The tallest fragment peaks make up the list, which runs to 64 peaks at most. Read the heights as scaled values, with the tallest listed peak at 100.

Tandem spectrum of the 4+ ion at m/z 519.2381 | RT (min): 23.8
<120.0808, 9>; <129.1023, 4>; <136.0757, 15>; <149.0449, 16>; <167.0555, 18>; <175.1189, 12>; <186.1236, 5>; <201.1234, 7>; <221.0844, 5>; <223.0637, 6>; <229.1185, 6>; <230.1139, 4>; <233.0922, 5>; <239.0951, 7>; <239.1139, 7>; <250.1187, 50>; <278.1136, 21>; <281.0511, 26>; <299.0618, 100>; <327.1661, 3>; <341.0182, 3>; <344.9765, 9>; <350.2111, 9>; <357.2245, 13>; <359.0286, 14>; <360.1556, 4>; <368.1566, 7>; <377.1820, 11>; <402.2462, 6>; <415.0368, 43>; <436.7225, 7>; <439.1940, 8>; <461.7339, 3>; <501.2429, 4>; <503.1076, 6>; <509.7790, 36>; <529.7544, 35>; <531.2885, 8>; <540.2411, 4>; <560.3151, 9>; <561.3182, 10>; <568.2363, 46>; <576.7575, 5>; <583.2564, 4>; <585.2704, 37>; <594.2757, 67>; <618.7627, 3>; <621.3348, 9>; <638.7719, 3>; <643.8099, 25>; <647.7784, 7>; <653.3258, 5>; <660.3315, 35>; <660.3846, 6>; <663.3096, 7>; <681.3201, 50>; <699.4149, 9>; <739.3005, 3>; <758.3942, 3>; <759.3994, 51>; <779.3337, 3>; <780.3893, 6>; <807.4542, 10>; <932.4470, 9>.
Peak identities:
y1 +R	175.1189
y9++	583.2564
y10++ +E	647.7784
b2 +TH	239.1139
b3 +E	368.1566
b4 +A	439.1940
b5 +E	568.2363
b6 +I	681.3201
b7 +V	780.3893
y4-NH3	594.2757
y10-H2O++	638.7719
b6-H2O	663.3096
a5	540.2411
a6	653.3258
Y immonium	136.0757
Top hit: THEAEIVEGENH[Oxidation]TYC[Carbamidomethyl]IR - 0.65; else another sequence or form - 0.35
Precursor neutral mass: 2072.923 Da

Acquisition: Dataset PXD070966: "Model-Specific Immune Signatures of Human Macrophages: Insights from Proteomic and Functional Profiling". The sample under study is from Homo sapiens. Sample conditions: material: PBMC-derived macrophages; treatment: IFN-gamma; dose: 10 ng/mL; time: 48 h; medium: RPMI-1640 with 5% human serum and M-CSF. Enzymatic digestion was performed using trypsin. Measured on Orbitrap Exploris 480 (HCD).